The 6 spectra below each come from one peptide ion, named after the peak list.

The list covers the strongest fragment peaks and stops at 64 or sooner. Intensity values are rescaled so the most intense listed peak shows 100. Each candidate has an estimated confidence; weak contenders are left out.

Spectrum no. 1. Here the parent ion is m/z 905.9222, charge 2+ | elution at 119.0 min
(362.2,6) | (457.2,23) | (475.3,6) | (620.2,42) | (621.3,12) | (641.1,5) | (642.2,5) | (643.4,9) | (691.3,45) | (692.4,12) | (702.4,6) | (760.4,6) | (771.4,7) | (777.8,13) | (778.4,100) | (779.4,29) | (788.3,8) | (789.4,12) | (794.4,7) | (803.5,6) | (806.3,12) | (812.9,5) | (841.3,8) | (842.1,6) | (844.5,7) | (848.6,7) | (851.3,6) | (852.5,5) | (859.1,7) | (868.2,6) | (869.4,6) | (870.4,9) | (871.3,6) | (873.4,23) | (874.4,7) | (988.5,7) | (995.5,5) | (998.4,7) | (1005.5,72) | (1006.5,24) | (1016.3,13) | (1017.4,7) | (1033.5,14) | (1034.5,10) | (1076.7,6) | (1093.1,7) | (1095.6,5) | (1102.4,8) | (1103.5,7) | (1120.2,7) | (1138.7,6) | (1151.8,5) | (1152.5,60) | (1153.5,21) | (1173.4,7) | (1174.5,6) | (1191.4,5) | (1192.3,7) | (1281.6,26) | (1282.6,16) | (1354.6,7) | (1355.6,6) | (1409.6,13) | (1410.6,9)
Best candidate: ANDTQEFNLSAYFER(+6) - 99%
Mass error: +1.8 ppm
Share of listed intensity explained: 75%
Marked peaks:
(362.2,6) ? | (457.2,23) y3 | (475.3,6) ? | (620.2,42) y4 | (621.3,12) y4 isotope | (641.1,5) b6-H2O | (642.2,5) ? | (643.4,9) ? | (691.3,45) y5 | (692.4,12) y5 isotope | (702.4,6) ? | (760.4,6) y6-H2O | (771.4,7) ? | (777.8,13) ? | (778.4,100) y6 | (779.4,29) y6 isotope | (788.3,8) b7-H2O | (789.4,12) ? | (794.4,7) ? | (803.5,6) ? | (806.3,12) b7 | (812.9,5) ? | (841.3,8) ? | (842.1,6) ? | (844.5,7) ? | (848.6,7) ? | (851.3,6) ? | (852.5,5) ? | (859.1,7) ? | (868.2,6) ? | (869.4,6) ? | (870.4,9) y14++ | (871.3,6) ? | (873.4,23) y7-H2O | (874.4,7) ? | (988.5,7) y8-NH3 | (995.5,5) ? | (998.4,7) ? | (1005.5,72) y8 | (1006.5,24) y8 isotope | (1016.3,13) b9-NH3 | (1017.4,7) b9-NH3 isotope | (1033.5,14) b9 | (1034.5,10) b9 isotope | (1076.7,6) ? | (1093.1,7) ? | (1095.6,5) ? | (1102.4,8) b10-H2O | (1103.5,7) ? | (1120.2,7) ? | (1138.7,6) ? | (1151.8,5) ? | (1152.5,60) y9 | (1153.5,21) y9 isotope | (1173.4,7) b11-H2O | (1174.5,6) ? | (1191.4,5) b11 | (1192.3,7) ? | (1281.6,26) y10 | (1282.6,16) y10 isotope | (1354.6,7) b12 | (1355.6,6) b12 isotope | (1409.6,13) y11 | (1410.6,9) y11 isotope

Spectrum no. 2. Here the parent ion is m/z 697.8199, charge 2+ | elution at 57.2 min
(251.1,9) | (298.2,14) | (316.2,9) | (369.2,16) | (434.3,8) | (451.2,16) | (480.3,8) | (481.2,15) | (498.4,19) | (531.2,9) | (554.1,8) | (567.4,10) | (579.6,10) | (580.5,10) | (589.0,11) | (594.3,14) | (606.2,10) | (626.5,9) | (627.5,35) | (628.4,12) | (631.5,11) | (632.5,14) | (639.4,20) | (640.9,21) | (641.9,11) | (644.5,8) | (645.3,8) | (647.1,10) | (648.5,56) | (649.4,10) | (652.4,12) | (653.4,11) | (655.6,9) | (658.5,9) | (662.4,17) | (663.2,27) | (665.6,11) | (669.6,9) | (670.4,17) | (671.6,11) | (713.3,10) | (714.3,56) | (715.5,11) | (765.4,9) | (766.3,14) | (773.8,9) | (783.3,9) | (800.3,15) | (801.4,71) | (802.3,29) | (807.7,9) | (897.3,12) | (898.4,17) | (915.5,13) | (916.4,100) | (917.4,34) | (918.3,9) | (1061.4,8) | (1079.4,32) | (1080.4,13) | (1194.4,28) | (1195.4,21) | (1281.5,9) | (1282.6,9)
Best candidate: LSDYDSSEEAIR(+10) - 99%
Mass error: +1.1 ppm
Share of listed intensity explained: 55%
Marked peaks:
(251.1,9) ? | (298.2,14) y2 or b3-H2O | (316.2,9) b3 | (369.2,16) y3 | (434.3,8) ? | (451.2,16) a4 | (480.3,8) ? | (481.2,15) ? | (498.4,19) y4 | (531.2,9) ? | (554.1,8) ? | (567.4,10) ? | (579.6,10) ? | (580.5,10) ? | (589.0,11) ? | (594.3,14) b5 | (606.2,10) ? | (626.5,9) ? | (627.5,35) y5 | (628.4,12) y5 isotope | (631.5,11) ? | (632.5,14) ? | (639.4,20) ? | (640.9,21) ? | (641.9,11) ? | (644.5,8) ? | (645.3,8) ? | (647.1,10) ? | (648.5,56) ? | (649.4,10) ? | (652.4,12) ? | (653.4,11) ? | (655.6,9) ? | (658.5,9) ? | (662.4,17) ? | (663.2,27) b6-H2O | (665.6,11) ? | (669.6,9) ? | (670.4,17) ? | (671.6,11) ? | (713.3,10) ? | (714.3,56) y6 | (715.5,11) y6 isotope | (765.4,9) ? | (766.3,14) ? | (773.8,9) ? | (783.3,9) ? | (800.3,15) ? | (801.4,71) y7 | (802.3,29) y7 isotope | (807.7,9) ? | (897.3,12) b8 | (898.4,17) y8-H2O | (915.5,13) ? | (916.4,100) y8 | (917.4,34) y8 isotope | (918.3,9) ? | (1061.4,8) y9-H2O | (1079.4,32) y9 | (1080.4,13) y9 isotope | (1194.4,28) y10 | (1195.4,21) y10 isotope | (1281.5,9) y11 | (1282.6,9) y11 isotope

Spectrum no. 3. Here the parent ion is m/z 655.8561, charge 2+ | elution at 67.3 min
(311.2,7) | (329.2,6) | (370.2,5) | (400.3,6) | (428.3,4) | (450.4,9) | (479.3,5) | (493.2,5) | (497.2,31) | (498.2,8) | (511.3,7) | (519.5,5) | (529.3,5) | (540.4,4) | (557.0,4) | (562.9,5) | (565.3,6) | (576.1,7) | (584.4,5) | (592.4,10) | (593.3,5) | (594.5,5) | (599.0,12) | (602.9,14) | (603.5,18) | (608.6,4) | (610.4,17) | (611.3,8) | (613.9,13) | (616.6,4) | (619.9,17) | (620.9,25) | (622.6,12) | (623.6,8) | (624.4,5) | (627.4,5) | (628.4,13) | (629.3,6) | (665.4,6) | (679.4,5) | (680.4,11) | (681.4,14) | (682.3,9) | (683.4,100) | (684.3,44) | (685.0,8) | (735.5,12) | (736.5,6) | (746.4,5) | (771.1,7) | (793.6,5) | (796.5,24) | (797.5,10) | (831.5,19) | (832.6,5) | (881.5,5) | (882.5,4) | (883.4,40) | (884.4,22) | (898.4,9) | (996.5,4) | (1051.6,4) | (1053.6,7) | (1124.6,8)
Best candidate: VSAGLSIPTDSQK(+8) - 99%
Mass error: +0.6 ppm
Share of listed intensity explained: 51%
Marked peaks:
(311.2,7) ? | (329.2,6) ? | (370.2,5) y3 | (400.3,6) a5 | (428.3,4) b5 | (450.4,9) ? | (479.3,5) ? | (493.2,5) ? | (497.2,31) b6-H2O | (498.2,8) b6-H2O isotope | (511.3,7) ? | (519.5,5) ? | (529.3,5) ? | (540.4,4) ? | (557.0,4) ? | (562.9,5) y11++ | (565.3,6) ? | (576.1,7) ? | (584.4,5) ? | (592.4,10) ? | (593.3,5) ? | (594.5,5) ? | (599.0,12) ? | (602.9,14) ? | (603.5,18) ? | (608.6,4) ? | (610.4,17) b7-H2O | (611.3,8) b7-H2O isotope | (613.9,13) ? | (616.6,4) ? | (619.9,17) ? | (620.9,25) ? | (622.6,12) ? | (623.6,8) ? | (624.4,5) ? | (627.4,5) ? | (628.4,13) b7 | (629.3,6) b7 isotope | (665.4,6) y6-H2O | (679.4,5) ? | (680.4,11) ? | (681.4,14) ? | (682.3,9) ? | (683.4,100) y6 | (684.3,44) y6 isotope | (685.0,8) ? | (735.5,12) ? | (736.5,6) ? | (746.4,5) ? | (771.1,7) ? | (793.6,5) ? | (796.5,24) y7 | (797.5,10) y7 isotope | (831.5,19) ? | (832.6,5) ? | (881.5,5) ? | (882.5,4) ? | (883.4,40) y8 | (884.4,22) y8 isotope | (898.4,9) ? | (996.5,4) y9 | (1051.6,4) ? | (1053.6,7) y10 | (1124.6,8) y11

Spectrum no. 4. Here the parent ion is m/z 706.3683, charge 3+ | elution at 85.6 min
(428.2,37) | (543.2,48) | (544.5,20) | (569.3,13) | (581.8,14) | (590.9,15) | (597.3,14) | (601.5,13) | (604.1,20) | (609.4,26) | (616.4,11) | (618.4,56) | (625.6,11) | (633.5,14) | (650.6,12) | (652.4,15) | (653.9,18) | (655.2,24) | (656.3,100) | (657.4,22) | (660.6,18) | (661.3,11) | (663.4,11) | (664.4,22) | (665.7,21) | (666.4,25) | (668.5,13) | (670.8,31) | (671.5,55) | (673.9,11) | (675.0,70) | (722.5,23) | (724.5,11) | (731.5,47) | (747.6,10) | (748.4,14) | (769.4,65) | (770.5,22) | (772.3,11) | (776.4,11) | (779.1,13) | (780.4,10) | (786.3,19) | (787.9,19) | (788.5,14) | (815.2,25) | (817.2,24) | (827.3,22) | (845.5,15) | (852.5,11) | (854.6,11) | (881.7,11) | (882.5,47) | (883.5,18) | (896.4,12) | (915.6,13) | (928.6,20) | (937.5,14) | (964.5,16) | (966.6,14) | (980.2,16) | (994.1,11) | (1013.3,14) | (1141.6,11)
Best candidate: SAESLHPGQTQVLIIDGADR(+10) - 99%
Mass error: +2.0 ppm
Share of listed intensity explained: 44%
Marked peaks:
(428.2,37) y4 | (543.2,48) y5 | (544.5,20) ? | (569.3,13) ? | (581.8,14) ? | (590.9,15) ? | (597.3,14) ? | (601.5,13) ? | (604.1,20) ? | (609.4,26) ? | (616.4,11) ? | (618.4,56) b12++ | (625.6,11) ? | (633.5,14) ? | (650.6,12) ? | (652.4,15) ? | (653.9,18) ? | (655.2,24) ? | (656.3,100) y6 | (657.4,22) y6 isotope | (660.6,18) ? | (661.3,11) ? | (663.4,11) ? | (664.4,22) ? | (665.7,21) ? | (666.4,25) ? | (668.5,13) ? | (670.8,31) ? | (671.5,55) ? | (673.9,11) ? | (675.0,70) b13++ | (722.5,23) ? | (724.5,11) ? | (731.5,47) b14++ | (747.6,10) ? | (748.4,14) ? | (769.4,65) y7 | (770.5,22) y7 isotope | (772.3,11) ? | (776.4,11) ? | (779.1,13) ? | (780.4,10) ? | (786.3,19) ? | (787.9,19) b15++ | (788.5,14) ? | (815.2,25) ? | (817.2,24) ? | (827.3,22) ? | (845.5,15) b16++ | (852.5,11) ? | (854.6,11) ? | (881.7,11) ? | (882.5,47) y8 | (883.5,18) y8 isotope | (896.4,12) ? | (915.6,13) y17++ | (928.6,20) ? | (937.5,14) ? | (964.5,16) y9-NH3 | (966.6,14) ? | (980.2,16) y18++ | (994.1,11) ? | (1013.3,14) ? | (1141.6,11) ?

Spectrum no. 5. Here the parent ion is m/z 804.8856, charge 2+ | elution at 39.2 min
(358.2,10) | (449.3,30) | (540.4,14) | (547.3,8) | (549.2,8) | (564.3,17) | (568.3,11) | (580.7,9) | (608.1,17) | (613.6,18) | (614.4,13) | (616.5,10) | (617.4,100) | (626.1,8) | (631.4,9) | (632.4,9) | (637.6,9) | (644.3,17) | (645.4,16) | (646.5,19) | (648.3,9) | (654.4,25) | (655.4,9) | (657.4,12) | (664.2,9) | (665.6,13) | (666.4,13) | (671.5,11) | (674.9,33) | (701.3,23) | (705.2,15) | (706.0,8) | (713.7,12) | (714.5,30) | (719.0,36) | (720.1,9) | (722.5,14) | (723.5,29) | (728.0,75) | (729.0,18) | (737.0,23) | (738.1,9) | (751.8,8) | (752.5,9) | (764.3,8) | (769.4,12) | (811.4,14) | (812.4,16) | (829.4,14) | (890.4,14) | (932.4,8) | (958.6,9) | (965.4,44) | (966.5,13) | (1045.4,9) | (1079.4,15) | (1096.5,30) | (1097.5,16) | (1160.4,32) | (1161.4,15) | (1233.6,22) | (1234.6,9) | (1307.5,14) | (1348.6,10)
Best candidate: YPDHMK(+8)QHDFFK(+8) - 99%
Mass error: +2.5 ppm
Share of listed intensity explained: 55%
Marked peaks:
(358.2,10) ? | (449.3,30) y3 | (540.4,14) ? | (547.3,8) y4-NH3 | (549.2,8) ? | (564.3,17) y4 | (568.3,11) ? | (580.7,9) ? | (608.1,17) ? | (613.6,18) ? | (614.4,13) ? | (616.5,10) ? | (617.4,100) y9++ | (626.1,8) b5-H2O | (631.4,9) ? | (632.4,9) ? | (637.6,9) ? | (644.3,17) b5 | (645.4,16) ? | (646.5,19) ? | (648.3,9) ? | (654.4,25) b10++ | (655.4,9) ? | (657.4,12) ? | (664.2,9) ? | (665.6,13) ? | (666.4,13) ? | (671.5,11) ? | (674.9,33) y10++ | (701.3,23) y5 | (705.2,15) ? | (706.0,8) ? | (713.7,12) ? | (714.5,30) ? | (719.0,36) ? | (720.1,9) ? | (722.5,14) ? | (723.5,29) y11++ | (728.0,75) b11++ | (729.0,18) ? | (737.0,23) ? | (738.1,9) ? | (751.8,8) ? | (752.5,9) ? | (764.3,8) ? | (769.4,12) ? | (811.4,14) y6-H2O | (812.4,16) ? | (829.4,14) y6 | (890.4,14) b7-H2O | (932.4,8) ? | (958.6,9) ? | (965.4,44) y7 | (966.5,13) y7 isotope | (1045.4,9) b8 | (1079.4,15) ? | (1096.5,30) y8 | (1097.5,16) y8 isotope | (1160.4,32) b9 | (1161.4,15) b9 isotope | (1233.6,22) y9 | (1234.6,9) y9 isotope | (1307.5,14) b10 | (1348.6,10) y10

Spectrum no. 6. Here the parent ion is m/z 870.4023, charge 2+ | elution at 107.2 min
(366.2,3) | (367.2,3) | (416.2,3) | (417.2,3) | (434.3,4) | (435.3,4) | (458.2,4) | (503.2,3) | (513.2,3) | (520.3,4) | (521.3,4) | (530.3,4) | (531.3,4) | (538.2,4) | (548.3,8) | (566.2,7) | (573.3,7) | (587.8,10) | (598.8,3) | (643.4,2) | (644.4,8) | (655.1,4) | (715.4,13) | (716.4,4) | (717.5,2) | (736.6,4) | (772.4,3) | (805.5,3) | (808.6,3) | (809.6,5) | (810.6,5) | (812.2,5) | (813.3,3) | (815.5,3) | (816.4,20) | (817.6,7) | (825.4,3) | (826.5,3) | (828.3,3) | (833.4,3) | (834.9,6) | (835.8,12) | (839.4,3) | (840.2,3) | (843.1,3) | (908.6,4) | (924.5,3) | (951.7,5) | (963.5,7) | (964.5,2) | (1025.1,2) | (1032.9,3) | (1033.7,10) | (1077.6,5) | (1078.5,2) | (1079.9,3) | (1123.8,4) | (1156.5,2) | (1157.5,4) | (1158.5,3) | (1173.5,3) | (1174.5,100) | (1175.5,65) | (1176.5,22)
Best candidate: SYDSLPNFTAADC(cam)LR(+10) - 99%
Mass error: +2.3 ppm
Share of listed intensity explained: 58%
Marked peaks:
(366.2,3) b3 | (367.2,3) ? | (416.2,3) ? | (417.2,3) ? | (434.3,4) ? | (435.3,4) ? | (458.2,4) y3 | (503.2,3) ? | (513.2,3) ? | (520.3,4) ? | (521.3,4) ? | (530.3,4) ? | (531.3,4) ? | (538.2,4) a5 | (548.3,8) b5-H2O | (566.2,7) b5 | (573.3,7) y4 | (587.8,10) y10++ | (598.8,3) ? | (643.4,2) ? | (644.4,8) ? | (655.1,4) ? | (715.4,13) y6 | (716.4,4) y6 isotope | (717.5,2) ? | (736.6,4) ? | (772.4,3) ? | (805.5,3) ? | (808.6,3) ? | (809.6,5) ? | (810.6,5) ? | (812.2,5) ? | (813.3,3) ? | (815.5,3) ? | (816.4,20) y7 | (817.6,7) y7 isotope | (825.4,3) ? | (826.5,3) ? | (828.3,3) ? | (833.4,3) ? | (834.9,6) ? | (835.8,12) ? | (839.4,3) ? | (840.2,3) ? | (843.1,3) ? | (908.6,4) ? | (924.5,3) b8 | (951.7,5) ? | (963.5,7) y8 | (964.5,2) y8 isotope | (1025.1,2) ? | (1032.9,3) ? | (1033.7,10) ? | (1077.6,5) y9 | (1078.5,2) ? | (1079.9,3) ? | (1123.8,4) ? | (1156.5,2) y10-H2O | (1157.5,4) ? | (1158.5,3) ? | (1173.5,3) ? | (1174.5,100) y10 | (1175.5,65) y10 isotope | (1176.5,22) ?

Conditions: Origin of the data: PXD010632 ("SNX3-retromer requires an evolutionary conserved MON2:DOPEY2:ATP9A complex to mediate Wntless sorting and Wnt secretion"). Sample source (organism): Homo sapiens. Sample conditions: strain: RPE-1; material: cell lysate; extract: GFP nanotrap immunoprecipitation; silac channels: GFP (light), GFP-SNX3 (medium), GFP-SNX12 (heavy). Digestion enzyme: trypsin. Setup: LTQ Orbitrap Velos, CID. The fragment scans are low resolution (about ±0.5 m/z).